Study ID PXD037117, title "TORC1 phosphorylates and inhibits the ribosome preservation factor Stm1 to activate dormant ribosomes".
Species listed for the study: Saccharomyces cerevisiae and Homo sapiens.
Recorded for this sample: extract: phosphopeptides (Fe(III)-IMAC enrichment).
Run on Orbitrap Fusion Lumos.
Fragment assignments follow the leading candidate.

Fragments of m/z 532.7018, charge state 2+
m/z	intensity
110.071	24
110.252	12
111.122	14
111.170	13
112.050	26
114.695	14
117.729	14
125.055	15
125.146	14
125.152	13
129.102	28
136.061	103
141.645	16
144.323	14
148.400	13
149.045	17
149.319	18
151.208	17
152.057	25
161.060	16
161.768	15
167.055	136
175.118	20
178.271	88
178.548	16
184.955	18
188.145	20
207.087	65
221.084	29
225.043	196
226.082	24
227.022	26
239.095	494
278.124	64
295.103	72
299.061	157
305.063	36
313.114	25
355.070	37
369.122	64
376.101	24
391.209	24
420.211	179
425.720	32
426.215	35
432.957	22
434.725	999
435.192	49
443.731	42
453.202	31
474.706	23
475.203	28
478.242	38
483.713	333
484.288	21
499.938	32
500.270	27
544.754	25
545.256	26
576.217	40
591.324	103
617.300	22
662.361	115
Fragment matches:
110.071: H immonium
175.118: y1
207.087: b2-H3PO4
278.124: b3-H3PO4
305.063: b2
376.101: b3
391.209: b4-H3PO4
478.242: y4-H3PO4
483.713: prec-H3PO4 2+
576.217: y4
591.324: y5-H3PO4
662.361: y6-H3PO4
Interpretation: S[Phospho]HAIS[Phospho]FSR, 60%; alternatively S[Phospho]HAISFS[Phospho]R, 35%
Too few site-determining ions to place the modification firmly.